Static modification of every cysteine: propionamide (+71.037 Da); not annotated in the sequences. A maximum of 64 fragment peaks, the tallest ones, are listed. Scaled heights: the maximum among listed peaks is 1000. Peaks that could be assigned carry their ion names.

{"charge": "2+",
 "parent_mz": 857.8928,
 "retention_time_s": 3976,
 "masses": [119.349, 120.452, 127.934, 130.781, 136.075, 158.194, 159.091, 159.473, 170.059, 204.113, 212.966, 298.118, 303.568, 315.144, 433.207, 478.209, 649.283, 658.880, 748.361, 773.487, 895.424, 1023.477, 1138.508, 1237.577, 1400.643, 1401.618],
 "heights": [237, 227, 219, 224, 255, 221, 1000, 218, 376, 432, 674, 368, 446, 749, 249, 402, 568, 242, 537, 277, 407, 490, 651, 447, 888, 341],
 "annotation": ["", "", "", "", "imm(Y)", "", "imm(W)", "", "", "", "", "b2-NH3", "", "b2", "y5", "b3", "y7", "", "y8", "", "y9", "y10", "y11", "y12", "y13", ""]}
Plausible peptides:
1) WQYVDQFVSESGGGR (prob. 0.99)
Mass error: -2.1 ppm; Organism: Bos taurus; Observed mass: 1713.771 Da; Order not shown by the fragments: W1-Q2, S9-E10, S11-R15

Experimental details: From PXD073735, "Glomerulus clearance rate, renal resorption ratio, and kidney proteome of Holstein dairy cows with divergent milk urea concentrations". Material from Bos taurus was analysed. The sample: strain: German Holstein; material: kidney cortex and medulla; medium: total mixed ration, 15% crude protein. Proteolytic enzyme: trypsin. Instrument: Q Exactive HF.